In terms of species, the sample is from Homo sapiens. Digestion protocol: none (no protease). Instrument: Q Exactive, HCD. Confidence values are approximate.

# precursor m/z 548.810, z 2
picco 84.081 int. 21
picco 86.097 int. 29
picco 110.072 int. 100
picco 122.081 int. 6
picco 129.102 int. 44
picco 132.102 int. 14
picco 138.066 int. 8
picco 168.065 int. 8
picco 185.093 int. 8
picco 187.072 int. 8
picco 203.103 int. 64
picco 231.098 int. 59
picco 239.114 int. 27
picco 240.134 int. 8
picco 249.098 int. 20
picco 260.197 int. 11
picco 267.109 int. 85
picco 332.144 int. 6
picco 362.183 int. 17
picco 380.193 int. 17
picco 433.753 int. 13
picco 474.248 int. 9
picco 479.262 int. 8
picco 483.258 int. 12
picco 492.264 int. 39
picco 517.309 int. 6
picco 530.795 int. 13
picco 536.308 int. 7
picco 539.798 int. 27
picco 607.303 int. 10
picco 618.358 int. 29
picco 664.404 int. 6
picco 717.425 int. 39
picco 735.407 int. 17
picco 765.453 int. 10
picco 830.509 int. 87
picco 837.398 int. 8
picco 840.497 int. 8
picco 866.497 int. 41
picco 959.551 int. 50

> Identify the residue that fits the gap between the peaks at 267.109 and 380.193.
The gap is 113.084, which matches leucine or isoleucine (L/I), residue mass 113.084.

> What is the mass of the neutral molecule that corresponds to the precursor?
Computed: 1095.605 Da. Method: (m/z − 1.00728) × 2.

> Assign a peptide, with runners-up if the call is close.
#1 HELVTTQRL [very high]

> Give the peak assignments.
132.102 -> y1, 517.309 -> y4, 618.358 -> y5, 717.425 -> y6, 830.509 -> y7, 959.551 -> y8, 267.109 -> b2, 380.193 -> b3, 479.262 -> b4, 240.134 -> b4^2, 483.258 -> b8^2, 249.098 -> b2-H2O, 362.183 -> b3-H2O, 239.114 -> a2, 539.798 -> prec-H2O^2, 185.093 -> internal-TT-H2O, 203.103 -> internal-TT, 86.097 -> immonium L/I, 110.072 -> immonium H
Probably co-isolated: TETTKFEKL/2 at m/z 548.80, with 231.098 -> b2, 260.197 -> y2, 332.144 -> b3, 536.308 -> y4, 664.404 -> y5, 765.453 -> y6, 837.398 -> b7, 866.497 -> y7